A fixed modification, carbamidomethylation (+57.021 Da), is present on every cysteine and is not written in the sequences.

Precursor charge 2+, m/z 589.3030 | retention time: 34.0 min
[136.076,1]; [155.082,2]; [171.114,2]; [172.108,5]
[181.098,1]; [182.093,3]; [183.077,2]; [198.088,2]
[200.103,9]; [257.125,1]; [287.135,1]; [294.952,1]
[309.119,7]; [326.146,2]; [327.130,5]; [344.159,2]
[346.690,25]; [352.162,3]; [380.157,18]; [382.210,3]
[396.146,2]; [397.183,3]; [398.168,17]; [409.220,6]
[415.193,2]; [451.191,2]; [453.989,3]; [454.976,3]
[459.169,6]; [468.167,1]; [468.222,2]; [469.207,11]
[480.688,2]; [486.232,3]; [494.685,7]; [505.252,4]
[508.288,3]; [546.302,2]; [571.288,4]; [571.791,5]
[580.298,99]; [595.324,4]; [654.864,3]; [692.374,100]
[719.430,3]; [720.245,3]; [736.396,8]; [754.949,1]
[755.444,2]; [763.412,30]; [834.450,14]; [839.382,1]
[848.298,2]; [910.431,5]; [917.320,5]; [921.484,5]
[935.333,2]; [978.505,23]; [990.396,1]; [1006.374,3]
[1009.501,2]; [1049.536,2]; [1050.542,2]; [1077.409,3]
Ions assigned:
* 409.220 = y3
* 508.288 = y4
* 595.324 = y5
* 692.374 = y6
* 346.690 = y6 2+
* 763.412 = y7
* 382.210 = y7 2+
* 834.450 = y8
* 921.484 = y9
* 978.505 = y10
* 1049.536 = y11
* 200.103 = b2
* 257.125 = b3
* 344.159 = b4
* 415.193 = b5
* 486.232 = b6
* 182.093 = b2-H2O
* 183.077 = b2-NH3
* 326.146 = b4-H2O
* 327.130 = b4-NH3
* 397.183 = b5-H2O
* 398.168 = b5-NH3
* 468.222 = b6-H2O
* 469.207 = b6-NH3
* 172.108 = a2
* 580.298 = precursor-H2O 2+
* 287.135 = int. AGSA
* 1050.542 = y11 M+1
Peptide: QAGSAAPSVFSR - almost certain
PTMs: none
Precursor error: +2.3 ppm
Share of listed intensity explained: 76%
Neutral mass: 1176.591 Da

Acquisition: The sample was obtained from Homo sapiens. For these spectra the fragmentation method was HCD.